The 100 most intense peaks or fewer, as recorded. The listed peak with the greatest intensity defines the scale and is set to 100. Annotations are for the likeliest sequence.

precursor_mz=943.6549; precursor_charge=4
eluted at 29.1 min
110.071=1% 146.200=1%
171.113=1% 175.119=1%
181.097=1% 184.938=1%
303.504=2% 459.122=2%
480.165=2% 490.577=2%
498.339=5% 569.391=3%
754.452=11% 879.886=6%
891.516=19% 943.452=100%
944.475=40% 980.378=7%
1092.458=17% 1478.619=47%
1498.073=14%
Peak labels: 175.119 (y(1)), 498.339 (y(4)), 754.452 (y(8)), 891.516 (y(9)), 171.113 (b(2)), 1092.458 (b(10)), 1478.619 (b(14)), 110.071 (imm. H)
Proposed peptide: IGADGYREDDEAADPTEEEEVDEDDDHGGAAPIIR
Probability correct: 60%
Close rivals: something else, 40%
Neutral mass: 3770.590 Da

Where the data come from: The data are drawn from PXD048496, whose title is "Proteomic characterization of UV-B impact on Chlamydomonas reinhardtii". Sample species: Chlamydomonas reinhardtii. Conditions of this sample: material: cells, membrane-enriched pellet; treatment: UV-B; time: 16 h; medium: High Salt Medium. Peptides were produced with trypsin as the protease. Run on Q Exactive HF.